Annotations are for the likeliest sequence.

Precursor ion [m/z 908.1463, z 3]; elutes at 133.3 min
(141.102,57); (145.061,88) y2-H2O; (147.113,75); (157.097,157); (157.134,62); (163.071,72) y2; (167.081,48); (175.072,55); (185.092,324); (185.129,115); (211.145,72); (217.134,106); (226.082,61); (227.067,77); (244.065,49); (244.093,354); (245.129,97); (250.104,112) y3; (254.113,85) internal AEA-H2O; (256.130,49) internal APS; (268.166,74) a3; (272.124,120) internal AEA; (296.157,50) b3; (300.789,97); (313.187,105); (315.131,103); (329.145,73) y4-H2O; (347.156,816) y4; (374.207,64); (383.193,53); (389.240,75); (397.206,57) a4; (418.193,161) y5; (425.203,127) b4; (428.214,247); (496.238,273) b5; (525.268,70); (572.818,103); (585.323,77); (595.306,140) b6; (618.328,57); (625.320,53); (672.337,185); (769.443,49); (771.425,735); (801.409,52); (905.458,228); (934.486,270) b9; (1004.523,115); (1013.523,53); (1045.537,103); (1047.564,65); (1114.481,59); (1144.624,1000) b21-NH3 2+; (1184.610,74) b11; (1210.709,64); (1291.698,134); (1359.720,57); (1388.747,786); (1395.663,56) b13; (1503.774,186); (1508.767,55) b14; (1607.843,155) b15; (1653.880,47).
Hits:
  (pyro)-ELAEAVKPNYSPNIVKEDLVLAPSSG, probability 75%
  anything else, probability 25%
Neutral mass: 2721.417 Da

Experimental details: Sample organism: Rattus norvegicus. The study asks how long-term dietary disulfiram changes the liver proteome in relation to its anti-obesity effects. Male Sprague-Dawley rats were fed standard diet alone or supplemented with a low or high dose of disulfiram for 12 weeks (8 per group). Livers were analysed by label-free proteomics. Recorded for this sample: strain: Sprague-Dawley; material: liver; treatment: none (standard diet alone); dose: 0 mg/kg body weight; medium: standard diet; time: 12 weeks. Protein cleavage by trypsin. Acquisition: HCD on Q Exactive.